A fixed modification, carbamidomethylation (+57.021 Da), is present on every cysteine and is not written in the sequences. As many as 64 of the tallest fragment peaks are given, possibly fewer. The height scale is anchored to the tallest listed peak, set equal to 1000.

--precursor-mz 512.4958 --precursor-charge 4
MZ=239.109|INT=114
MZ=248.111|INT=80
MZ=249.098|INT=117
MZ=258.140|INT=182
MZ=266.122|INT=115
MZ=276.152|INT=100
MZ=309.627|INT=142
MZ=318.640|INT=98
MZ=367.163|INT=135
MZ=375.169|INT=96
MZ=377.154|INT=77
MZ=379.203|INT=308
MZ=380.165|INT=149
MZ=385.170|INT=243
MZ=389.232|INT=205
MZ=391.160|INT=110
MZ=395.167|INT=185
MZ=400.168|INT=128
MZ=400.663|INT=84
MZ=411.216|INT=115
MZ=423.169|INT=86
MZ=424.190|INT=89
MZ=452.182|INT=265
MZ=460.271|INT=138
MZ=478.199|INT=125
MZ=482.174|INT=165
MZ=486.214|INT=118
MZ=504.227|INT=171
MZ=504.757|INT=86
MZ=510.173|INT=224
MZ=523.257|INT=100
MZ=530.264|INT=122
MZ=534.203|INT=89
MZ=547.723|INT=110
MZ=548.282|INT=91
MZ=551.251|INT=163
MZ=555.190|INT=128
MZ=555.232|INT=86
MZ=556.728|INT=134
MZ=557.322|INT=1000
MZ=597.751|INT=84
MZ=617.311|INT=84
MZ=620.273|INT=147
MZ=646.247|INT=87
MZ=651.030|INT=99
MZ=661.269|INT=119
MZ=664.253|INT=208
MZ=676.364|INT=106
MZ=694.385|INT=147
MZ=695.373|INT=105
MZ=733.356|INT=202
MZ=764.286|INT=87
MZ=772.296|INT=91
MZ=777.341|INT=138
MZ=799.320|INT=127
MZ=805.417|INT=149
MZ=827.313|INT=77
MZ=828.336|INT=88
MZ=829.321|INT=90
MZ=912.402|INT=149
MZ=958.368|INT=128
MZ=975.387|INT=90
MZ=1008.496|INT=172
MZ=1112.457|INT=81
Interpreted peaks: y2 +EK = 276.152; y3 +L = 389.232; y4 +A = 460.271; y5 +P = 557.322; y6 +H = 694.385; y9 +GEQ = 1008.496; y9++ = 504.757; b3 +IHQ = 379.203; b5 +HT = 617.311; b6 +C = 777.341; y2-H2O = 258.140; y6-H2O = 676.364; y7-NH3 = 805.417; b6-H2O++ = 380.165; internal PALE = 411.216; internal GEQH = 452.182; internal HQHT = 504.227
Proposed peptide: IHQHTCYVGEQHPALEK (prob. 99%)
Calculated monoisotopic mass: 2045.9741 Da
Error: -9.8 ppm
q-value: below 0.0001
Measured neutral mass: 2045.954 Da

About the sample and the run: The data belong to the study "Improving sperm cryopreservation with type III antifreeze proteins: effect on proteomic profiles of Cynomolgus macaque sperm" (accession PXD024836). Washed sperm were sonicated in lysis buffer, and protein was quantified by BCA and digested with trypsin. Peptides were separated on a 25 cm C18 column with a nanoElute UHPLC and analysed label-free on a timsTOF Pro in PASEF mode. Sample details: organism: Macaca fascicularis; material: sperm. The peptides result from digestion with trypsin. Data acquired on timsTOF Pro.